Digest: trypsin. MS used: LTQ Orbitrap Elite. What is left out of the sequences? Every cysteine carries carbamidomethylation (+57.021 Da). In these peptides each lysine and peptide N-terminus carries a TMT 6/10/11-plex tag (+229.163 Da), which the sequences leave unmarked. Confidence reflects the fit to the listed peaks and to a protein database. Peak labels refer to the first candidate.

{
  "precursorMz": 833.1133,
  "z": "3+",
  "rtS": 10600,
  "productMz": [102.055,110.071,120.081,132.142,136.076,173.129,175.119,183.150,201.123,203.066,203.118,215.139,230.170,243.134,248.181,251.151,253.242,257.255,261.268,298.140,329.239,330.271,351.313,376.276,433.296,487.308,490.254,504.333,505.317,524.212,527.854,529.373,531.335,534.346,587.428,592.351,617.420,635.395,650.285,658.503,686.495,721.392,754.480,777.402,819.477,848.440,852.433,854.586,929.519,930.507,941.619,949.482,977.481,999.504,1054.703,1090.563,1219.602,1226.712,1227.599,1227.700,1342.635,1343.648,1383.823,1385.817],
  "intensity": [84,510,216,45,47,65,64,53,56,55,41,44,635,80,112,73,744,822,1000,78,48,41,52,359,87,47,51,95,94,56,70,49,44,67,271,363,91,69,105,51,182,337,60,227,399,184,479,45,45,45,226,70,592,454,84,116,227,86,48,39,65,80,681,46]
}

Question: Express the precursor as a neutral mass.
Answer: 2496.318 Da, which is the difference m/z − 1.00728 multiplied by 3.

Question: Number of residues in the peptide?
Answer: Residues: 19.

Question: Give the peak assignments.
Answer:
m/z 376.276: y1
m/z 433.296: y2
m/z 534.346: y3
m/z 635.395: y4
m/z 819.477: y6
m/z 329.239: b1
m/z 531.335: b3
m/z 777.402: b5
m/z 848.440: b6
m/z 977.481: b7
m/z 1090.563: b8
m/z 1219.602: b9
m/z 929.519: y7-H2O
m/z 930.507: y7-NH3
m/z 949.482: a7
m/z 102.055: immonium E
m/z 120.081: immonium F
m/z 230.170: tag ion

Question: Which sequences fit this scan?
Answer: VTTMDAELEFAIQPSTTGK [0.99]
Probable second peptide in the scan: KVPASLVDDIFMESEK, 3+, precursor 832.47. Ions: y2 505.317, y3 592.351, b2 686.495, y4 721.392, y5 852.433, b4 854.586, b5 941.619, y6 999.504, b6 1054.703, y9 1342.635, b9 1383.823